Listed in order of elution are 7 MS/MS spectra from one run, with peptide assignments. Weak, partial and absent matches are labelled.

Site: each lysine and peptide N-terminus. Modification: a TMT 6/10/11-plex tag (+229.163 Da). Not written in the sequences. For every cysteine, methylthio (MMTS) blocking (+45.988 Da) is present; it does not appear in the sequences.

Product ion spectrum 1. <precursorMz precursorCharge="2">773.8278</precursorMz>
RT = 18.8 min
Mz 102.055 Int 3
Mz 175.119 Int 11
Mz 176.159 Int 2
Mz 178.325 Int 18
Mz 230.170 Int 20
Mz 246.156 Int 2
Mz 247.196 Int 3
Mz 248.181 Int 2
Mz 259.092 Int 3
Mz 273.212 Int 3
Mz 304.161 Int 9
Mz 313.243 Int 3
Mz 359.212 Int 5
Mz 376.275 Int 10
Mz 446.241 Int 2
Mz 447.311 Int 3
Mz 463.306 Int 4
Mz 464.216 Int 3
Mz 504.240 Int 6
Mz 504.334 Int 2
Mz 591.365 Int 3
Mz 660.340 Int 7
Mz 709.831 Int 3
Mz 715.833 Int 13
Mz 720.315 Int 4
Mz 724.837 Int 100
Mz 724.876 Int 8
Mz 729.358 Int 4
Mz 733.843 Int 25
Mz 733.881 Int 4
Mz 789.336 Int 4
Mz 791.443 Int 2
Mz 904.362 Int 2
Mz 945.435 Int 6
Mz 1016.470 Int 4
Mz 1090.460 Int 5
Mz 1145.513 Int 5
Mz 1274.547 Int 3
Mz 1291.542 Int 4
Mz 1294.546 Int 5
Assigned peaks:
175.119  y1
304.161  y2
504.240  y4
720.315  y6
359.212  b1
446.241  b2
660.340  b4
789.336  y7-H3PO4
904.362  y8-H3PO4
1090.460  y10-H3PO4
729.358  b5-H3PO4
945.435  b7-H3PO4
1016.470  b8-H3PO4
1145.513  b9-H3PO4
1274.547  b10-H3PO4
724.837  precursor-H3PO4++
259.092  int(EE)
102.055  imm(E)
230.170  tag ion
What it could be:
1. ESVDS[Phospho]SEAEER (very likely)

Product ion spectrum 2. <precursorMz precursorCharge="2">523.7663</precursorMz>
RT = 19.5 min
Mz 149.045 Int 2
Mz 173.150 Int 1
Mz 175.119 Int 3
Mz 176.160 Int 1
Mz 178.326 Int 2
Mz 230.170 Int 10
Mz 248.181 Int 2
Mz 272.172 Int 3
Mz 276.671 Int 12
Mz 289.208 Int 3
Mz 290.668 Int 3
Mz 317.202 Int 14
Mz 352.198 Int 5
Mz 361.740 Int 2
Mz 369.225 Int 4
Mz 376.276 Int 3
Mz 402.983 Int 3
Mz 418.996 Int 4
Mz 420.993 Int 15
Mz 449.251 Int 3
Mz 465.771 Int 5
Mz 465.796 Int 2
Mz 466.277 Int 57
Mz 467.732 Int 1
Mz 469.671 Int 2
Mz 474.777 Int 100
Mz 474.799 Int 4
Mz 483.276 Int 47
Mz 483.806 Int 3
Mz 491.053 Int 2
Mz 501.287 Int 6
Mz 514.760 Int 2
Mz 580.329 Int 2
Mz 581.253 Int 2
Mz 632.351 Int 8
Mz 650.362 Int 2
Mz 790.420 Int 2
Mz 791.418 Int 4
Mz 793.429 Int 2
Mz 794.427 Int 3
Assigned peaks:
175.119  y1
272.172  y2
369.225  y3
466.277  y4
317.202  b1
581.253  b3
352.198  y3-NH3
449.251  y4-NH3
632.351  y6-H3PO4
483.276  b3-H3PO4
580.329  b4-H3PO4
289.208  a1
474.777  precursor-H3PO4++
514.760  precursor-H2O++
230.170  tag ion
What it could be:
1. SPS[Phospho]PPPR (very likely)

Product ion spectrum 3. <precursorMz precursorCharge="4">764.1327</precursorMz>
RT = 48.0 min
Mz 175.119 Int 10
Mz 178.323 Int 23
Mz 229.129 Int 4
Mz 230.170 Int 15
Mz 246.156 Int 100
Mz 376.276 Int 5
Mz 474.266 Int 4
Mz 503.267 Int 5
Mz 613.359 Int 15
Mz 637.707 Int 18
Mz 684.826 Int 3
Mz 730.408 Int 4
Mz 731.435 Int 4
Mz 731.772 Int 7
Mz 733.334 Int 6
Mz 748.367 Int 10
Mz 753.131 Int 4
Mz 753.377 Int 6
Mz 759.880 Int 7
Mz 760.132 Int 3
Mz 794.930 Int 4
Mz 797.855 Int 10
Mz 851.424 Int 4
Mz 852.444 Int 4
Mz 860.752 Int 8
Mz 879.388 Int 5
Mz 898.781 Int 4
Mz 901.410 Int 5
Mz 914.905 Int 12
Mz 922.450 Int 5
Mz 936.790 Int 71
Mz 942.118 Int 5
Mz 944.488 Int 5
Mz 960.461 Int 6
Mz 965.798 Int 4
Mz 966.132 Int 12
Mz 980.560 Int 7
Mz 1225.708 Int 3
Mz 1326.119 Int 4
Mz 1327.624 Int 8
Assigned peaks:
175.119  y1
246.156  y2
474.266  y4
1225.708  y9
613.359  y9++
730.408  y11++
794.930  y12++
852.444  y13++
503.267  b3
748.367  b6
944.488  b8
733.334  b12++
797.855  b13++
879.388  b14++
914.905  b15++
860.752  b20+++
936.790  b22+++
960.461  b23+++
229.129  y2-NH3
759.880  precursor-NH3++++
230.170  tag ion
760.132  precursor-NH3++++ isotope
What it could be:
1. GSESTGPVTCRDEYAPPKAELDAR (very likely)

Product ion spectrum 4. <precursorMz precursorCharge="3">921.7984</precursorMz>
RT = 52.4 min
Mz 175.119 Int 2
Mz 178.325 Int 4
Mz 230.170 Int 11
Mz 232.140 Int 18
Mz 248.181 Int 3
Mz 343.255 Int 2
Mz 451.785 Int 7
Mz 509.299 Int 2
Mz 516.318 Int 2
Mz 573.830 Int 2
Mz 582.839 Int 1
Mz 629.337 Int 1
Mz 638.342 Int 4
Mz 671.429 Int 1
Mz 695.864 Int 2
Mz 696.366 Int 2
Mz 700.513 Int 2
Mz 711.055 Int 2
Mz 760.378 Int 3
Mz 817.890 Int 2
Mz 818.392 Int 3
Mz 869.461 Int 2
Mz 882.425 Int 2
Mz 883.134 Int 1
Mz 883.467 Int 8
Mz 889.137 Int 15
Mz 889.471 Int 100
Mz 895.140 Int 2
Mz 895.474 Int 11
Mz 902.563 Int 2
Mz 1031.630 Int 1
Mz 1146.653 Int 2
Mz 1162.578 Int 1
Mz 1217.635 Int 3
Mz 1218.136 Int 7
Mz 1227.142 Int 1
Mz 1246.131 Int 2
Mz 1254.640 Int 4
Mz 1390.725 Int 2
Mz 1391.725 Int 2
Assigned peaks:
175.119  y1
232.140  y2
902.563  y6
451.785  y6++
509.299  y7++
638.342  y9++
760.378  y11++
817.890  y12++
343.255  b1
700.513  b2
629.337  y9-H2O++
1031.630  b5-H3PO4
516.318  b5-H3PO4++
882.425  b11-H3PO4++
1217.635  b15-H3PO4++
889.137  precursor-H3PO4+++
671.429  int(DVVK)
230.170  tag ion
818.392  y12++ isotope
1218.136  b15-H3PO4++ isotope
What it could be:
1. LKFS[Phospho]DDEDEEDVVKDGR (near certain)

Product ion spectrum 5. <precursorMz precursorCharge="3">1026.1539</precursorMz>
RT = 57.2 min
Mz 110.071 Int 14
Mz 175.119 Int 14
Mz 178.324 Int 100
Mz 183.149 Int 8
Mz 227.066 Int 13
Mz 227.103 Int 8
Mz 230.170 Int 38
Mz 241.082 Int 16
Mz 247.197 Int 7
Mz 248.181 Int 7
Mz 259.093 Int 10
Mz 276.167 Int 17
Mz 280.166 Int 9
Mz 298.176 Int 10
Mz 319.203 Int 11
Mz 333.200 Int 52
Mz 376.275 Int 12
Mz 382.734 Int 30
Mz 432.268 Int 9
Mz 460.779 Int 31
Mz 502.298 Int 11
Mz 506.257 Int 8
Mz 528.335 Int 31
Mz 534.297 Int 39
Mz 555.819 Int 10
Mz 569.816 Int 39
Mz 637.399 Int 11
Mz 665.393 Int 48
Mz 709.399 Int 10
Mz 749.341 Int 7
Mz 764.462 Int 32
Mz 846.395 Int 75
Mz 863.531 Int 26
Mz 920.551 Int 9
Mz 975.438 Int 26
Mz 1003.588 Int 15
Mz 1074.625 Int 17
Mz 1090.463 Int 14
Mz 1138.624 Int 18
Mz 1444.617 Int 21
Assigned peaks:
175.119  y1
276.167  y2
506.257  y4
749.341  y7
846.395  y8
975.438  y9
1090.463  y10
528.335  b3
665.393  b4
333.200  b4++
764.462  b5
382.734  b5++
863.531  b6
432.268  b6++
920.551  b7
460.779  b7++
534.297  b8++
1138.624  b9
569.816  b9++
1444.617  y14-H3PO4
1003.588  b8-CH4SO
1074.625  b9-CH4SO
709.399  b12-H2O++
637.399  a4
227.103  int(EP)
280.166  int(PLS-H2O)
298.176  int(PLS)
110.071  imm(H)
230.170  tag ion
What it could be:
1. LGQHVVGM[Oxidation]APLSVGS[Phospho]LDDEPGGETETR (toss-up)
2. LGQHVVGM[Oxidation]APLS[Phospho]VGSLDDEPGGETETR (toss-up)

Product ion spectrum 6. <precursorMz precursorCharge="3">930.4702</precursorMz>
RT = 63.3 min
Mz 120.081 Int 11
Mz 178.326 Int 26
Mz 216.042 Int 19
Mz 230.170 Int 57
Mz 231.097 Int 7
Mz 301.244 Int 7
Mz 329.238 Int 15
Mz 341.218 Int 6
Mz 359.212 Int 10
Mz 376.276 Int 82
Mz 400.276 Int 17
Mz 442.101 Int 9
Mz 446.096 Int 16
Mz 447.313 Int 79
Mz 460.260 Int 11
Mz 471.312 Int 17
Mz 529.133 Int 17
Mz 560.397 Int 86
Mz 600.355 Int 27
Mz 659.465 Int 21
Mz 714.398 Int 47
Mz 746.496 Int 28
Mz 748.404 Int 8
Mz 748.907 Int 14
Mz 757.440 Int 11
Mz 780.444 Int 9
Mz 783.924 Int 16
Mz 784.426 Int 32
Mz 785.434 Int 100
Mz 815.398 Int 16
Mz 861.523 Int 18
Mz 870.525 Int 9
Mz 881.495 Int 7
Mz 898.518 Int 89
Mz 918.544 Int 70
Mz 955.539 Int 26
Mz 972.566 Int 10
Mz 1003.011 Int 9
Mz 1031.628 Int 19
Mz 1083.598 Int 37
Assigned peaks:
376.276  y1
447.313  y2
560.397  y3
659.465  y4
746.496  y5
861.523  y6
918.544  y7
1031.628  y8
329.238  b1
400.276  b2
471.312  b3
600.355  b4
714.398  b5
785.434  b6
898.518  b7
955.539  b8
1083.598  b9
881.495  b7-NH3
301.244  a1
757.440  a6
870.525  a7
230.170  tag ion
What it could be:
1. VAAENAIGQSDYT[Phospho]EIGDSVLAK (long shot)
2. VAAENAIGQSDY[Phospho]TEIGDSVLAK (long shot)
3. VAAENAIGQS[Phospho]DYTEIGDSVLAK (long shot)

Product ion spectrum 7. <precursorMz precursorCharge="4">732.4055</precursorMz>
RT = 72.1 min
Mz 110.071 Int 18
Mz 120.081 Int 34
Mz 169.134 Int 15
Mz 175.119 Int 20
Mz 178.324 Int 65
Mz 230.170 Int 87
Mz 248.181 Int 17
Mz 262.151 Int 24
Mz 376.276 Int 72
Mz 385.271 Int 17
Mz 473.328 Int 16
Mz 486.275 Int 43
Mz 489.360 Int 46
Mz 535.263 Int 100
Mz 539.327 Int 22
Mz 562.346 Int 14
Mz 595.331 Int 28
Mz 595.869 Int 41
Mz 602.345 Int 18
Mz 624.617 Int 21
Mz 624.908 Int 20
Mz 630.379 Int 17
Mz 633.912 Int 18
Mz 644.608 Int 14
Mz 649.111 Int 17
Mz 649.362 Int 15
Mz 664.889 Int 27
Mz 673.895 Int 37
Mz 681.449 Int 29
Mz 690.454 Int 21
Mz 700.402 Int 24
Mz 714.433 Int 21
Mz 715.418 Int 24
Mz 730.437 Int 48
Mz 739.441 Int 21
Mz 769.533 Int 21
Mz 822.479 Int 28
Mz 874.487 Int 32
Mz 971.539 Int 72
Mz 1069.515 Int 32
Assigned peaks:
175.119  y1
262.151  y2
595.331  y5
1069.515  y9
535.263  y9++
539.327  b5++
595.869  b6++
739.441  b9++
874.487  y8-H3PO4
971.539  y9-H3PO4
486.275  y9-H3PO4++
769.533  b3-H3PO4
385.271  b3-H3PO4++
630.379  b7-H2O++
633.912  b8-H3PO4++
673.895  b8-H2O++
690.454  b9-H3PO4++
730.437  b9-H2O++
822.479  b11-H2O++
110.071  imm(H)
230.170  tag ion
What it could be:
1. KLS[Phospho]PLISSLPSPVPPLS[Phospho]PVHSR (very likely)

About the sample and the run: Sample source (organism): Mus musculus. The sample: strain: C57BL/6J; material: quadriceps muscle; extract: TiO2 phosphopeptide enrichment (acetyl-lysine flow-through); sex: male; mixed groups: young, aged, aged + Corylin, pooled reference. Proteolytic enzyme: trypsin. For these measurements the instrument was Orbitrap Fusion Lumos.